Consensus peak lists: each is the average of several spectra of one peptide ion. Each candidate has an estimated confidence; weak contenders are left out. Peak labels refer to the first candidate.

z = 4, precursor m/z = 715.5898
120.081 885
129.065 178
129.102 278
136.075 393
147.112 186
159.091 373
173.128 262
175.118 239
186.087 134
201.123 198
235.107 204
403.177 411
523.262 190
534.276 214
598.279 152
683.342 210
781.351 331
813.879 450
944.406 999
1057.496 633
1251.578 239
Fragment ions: 175.118 [y1], 523.262 [y4], 781.351 [y6], 944.406 [y7], 1057.496 [y8], 1251.578 [y10], 813.879 [y13^2], 534.276 [b4], 403.177 [b3-18], 186.087 [int. QG], 235.107 [int. SF], 120.081 [imm(F)], 136.075 [imm(Y)], 159.091 [imm(W)]
Likeliest peptide: WSFLQGQDSAIFDLGHLYEEYQGR
Reliability: fairly confident, 90%
Modifications: none
Molecular formula: C131H183N33O40
Theoretical neutral mass: 2858.3300 Da
Bonds covered: 8 of 23
Protein: Keratin, type II cytoskeletal 80 (KRT80, Q6KB66)
Taxon: Homo sapiens
Stretches of unproven order: W1-L4, Q5-I11, F12-L14, G15-H16, Y21-G23

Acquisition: Biological source: Homo sapiens. Acquired with HCD fragmentation.